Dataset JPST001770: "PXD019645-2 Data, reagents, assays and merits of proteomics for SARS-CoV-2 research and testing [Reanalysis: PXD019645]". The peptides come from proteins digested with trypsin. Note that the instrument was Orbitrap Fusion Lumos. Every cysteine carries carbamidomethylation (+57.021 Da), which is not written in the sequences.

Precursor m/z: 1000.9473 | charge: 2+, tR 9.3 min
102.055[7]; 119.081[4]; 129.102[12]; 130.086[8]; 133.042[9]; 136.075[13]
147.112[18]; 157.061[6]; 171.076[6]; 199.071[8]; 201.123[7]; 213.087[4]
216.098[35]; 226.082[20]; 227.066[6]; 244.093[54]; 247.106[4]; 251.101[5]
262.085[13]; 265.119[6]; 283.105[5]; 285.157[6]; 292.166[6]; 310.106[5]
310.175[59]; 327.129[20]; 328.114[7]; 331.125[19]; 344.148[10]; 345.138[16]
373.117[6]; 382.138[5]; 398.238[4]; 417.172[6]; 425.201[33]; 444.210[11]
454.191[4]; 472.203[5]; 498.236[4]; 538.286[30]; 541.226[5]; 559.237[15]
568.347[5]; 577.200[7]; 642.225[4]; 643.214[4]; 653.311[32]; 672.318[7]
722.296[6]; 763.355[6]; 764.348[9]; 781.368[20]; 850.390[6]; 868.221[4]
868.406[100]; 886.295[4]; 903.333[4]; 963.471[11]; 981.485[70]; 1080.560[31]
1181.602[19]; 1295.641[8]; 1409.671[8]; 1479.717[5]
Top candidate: NETCSNNTVISQDLDYK [99%]
Molecular formula: C81H129N23O34S; Intensity explained: 82%; Observed mass: 1999.880 Da; Order not fixed by the main ion series: N1-E2, C4-S5
Labelled peaks: 102.055 is Imm-E, 129.102 is y_1-H2O, 130.086 is y_1-NH3, 133.042 is Imm-C(cam), 136.075 is Imm-Y, 147.112 is y_1, 201.123 is int. TV, 216.098 is a_2, 226.082 is b_2-H2O, 227.066 is b_2-NH3, 244.093 is b_2, 262.085 is int. TC, 292.166 is y_2-H2O, 310.175 is y_2, 327.129 is b_3-H2O, 328.114 is b_3-NH3, 331.125 is int. SQD, 345.138 is b_3, 417.172 is int. SNNT, 425.201 is y_3, 444.210 is int. ISQD, 472.203 is int. QDLD, 538.286 is y_4, 653.311 is y_5, 763.355 is y_6-H2O, 764.348 is y_6-NH3, 781.368 is y_6, 850.390 is y_7-H2O, 868.406 is y_7, 963.471 is y_8-H2O, 981.485 is y_8, 1080.560 is y_9, 1181.602 is y_10, 1295.641 is y_11, 1409.671 is y_12